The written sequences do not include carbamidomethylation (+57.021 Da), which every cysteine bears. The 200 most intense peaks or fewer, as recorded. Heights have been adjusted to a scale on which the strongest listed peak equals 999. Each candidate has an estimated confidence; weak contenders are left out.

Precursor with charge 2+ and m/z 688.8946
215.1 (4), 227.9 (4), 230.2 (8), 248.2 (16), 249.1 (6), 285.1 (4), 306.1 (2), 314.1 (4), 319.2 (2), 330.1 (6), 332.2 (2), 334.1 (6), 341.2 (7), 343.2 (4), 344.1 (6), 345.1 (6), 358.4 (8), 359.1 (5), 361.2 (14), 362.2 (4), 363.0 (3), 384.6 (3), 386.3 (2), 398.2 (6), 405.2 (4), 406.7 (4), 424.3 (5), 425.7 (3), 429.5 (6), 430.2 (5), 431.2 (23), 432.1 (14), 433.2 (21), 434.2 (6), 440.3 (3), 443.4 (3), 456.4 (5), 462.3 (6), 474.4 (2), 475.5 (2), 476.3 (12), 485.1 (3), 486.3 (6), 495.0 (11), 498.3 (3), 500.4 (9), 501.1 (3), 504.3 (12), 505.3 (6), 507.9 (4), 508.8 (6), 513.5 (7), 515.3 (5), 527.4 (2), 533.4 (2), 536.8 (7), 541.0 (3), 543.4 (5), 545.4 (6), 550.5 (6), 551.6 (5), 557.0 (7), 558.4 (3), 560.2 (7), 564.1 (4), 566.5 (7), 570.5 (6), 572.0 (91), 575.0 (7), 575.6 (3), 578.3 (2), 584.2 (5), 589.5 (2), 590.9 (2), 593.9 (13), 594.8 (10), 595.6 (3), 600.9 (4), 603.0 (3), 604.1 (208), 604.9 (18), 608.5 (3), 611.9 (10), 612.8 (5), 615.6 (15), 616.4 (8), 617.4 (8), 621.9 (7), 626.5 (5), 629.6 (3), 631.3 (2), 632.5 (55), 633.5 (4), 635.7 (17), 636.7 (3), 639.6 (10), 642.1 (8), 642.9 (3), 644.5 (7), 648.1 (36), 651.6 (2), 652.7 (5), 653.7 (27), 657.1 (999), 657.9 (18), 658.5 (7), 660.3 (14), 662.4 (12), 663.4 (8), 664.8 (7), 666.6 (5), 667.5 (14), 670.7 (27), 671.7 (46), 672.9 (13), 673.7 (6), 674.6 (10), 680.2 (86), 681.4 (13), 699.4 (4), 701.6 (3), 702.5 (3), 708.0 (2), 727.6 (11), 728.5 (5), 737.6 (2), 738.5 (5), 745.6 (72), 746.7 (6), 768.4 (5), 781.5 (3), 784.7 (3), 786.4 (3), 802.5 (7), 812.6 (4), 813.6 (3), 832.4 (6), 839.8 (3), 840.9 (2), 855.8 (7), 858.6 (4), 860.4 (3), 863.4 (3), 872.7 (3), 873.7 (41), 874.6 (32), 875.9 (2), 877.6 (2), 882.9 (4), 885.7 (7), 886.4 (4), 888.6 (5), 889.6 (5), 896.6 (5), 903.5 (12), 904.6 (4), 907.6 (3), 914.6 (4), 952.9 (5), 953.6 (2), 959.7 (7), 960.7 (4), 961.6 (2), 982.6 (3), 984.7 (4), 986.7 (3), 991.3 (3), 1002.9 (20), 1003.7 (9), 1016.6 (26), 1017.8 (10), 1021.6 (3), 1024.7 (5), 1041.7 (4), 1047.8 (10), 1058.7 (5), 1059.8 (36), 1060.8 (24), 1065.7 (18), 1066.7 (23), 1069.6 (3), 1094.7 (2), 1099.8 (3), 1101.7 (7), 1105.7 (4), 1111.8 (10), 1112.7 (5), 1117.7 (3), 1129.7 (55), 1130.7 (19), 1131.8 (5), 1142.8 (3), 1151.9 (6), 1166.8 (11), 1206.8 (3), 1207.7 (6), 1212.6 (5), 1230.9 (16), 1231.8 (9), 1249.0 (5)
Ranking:
1. AVM[Oxidation]GEKIGTLITK [firm, 99%]
Formula: C60H109N15O19S
Calculated mass: 1375.7745 Da
Precursor error: +0.1 ppm
Backbone bonds with an ion: 7 of 12
Source protein: Uridylate kinase (pyrH, P65935)
Location: 228-240
Order taken from the database: K6-L10, T12-K13
Fragment assignments:
604.1,y11++
653.7,y12++
680.2,precursor-H2O++
873.7,y8
1002.9,y9
1003.7,y9 iso1
1016.6,b10
1017.8,b10 iso1
1059.8,y10
1060.8,y10 iso1
1129.7,b11
1130.7,b11 iso1

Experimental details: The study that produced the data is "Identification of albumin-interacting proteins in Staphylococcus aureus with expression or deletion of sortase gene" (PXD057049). Biological source: Staphylococcus aureus. Conditions of this sample: genotype: wild type; treatment: albumin bait; extract: albumin pull-down. Cleaved with trypsin. Instrument: LTQ Orbitrap Elite (fragmentation by CID). Fragment tolerance: 0.5 m/z.